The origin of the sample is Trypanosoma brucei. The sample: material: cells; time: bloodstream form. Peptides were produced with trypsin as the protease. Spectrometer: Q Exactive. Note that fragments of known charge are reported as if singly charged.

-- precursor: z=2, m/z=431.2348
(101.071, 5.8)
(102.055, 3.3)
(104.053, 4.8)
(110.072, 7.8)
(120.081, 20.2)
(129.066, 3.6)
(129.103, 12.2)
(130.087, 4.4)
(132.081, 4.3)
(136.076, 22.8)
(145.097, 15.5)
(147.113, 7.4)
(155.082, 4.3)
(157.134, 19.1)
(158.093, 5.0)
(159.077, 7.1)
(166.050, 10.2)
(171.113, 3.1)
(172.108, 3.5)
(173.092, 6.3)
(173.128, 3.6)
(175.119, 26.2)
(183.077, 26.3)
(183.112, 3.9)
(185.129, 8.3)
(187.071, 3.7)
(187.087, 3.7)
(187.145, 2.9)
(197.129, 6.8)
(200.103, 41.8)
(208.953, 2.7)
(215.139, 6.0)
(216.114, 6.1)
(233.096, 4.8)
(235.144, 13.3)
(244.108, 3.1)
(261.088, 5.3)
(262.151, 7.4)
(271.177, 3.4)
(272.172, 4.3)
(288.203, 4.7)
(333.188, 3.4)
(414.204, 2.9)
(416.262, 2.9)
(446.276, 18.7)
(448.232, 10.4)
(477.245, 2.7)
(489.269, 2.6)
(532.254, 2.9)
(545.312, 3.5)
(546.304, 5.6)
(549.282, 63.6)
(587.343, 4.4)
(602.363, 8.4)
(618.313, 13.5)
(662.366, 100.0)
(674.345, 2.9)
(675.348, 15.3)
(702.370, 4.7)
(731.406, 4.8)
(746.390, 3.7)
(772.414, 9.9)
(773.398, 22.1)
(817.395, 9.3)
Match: AQITC[Carbamidomethyl]IR (confidence 99%)
Modifications: carbamidomethylation on C5
Elemental formula: C35H64N12O11S
Protein: T-complex protein 1 subunit gamma (Tb08.28L1.90, Q57YZ8)
Location: 309-315
Organism: Trypanosoma brucei
Measured neutral mass: 860.455 Da
Fragment ions: y5+ = 662.366; y4+ = 549.282; b2+ = 200.103; b2-NH3+ = 183.077; y1+ = 175.119; y6-NH3+ = 773.398; y3+ = 448.232; y6-H2O+ = 772.414; internal-IT-H2O = 197.129; internal-IT = 215.139; immonium Q = 101.071; y1-NH3+ = 158.093; y2+ = 288.203; a2+ = 172.108; y2-NH3+ = 271.177; internal-IT-CO = 187.145; y4-NH3+ = 532.254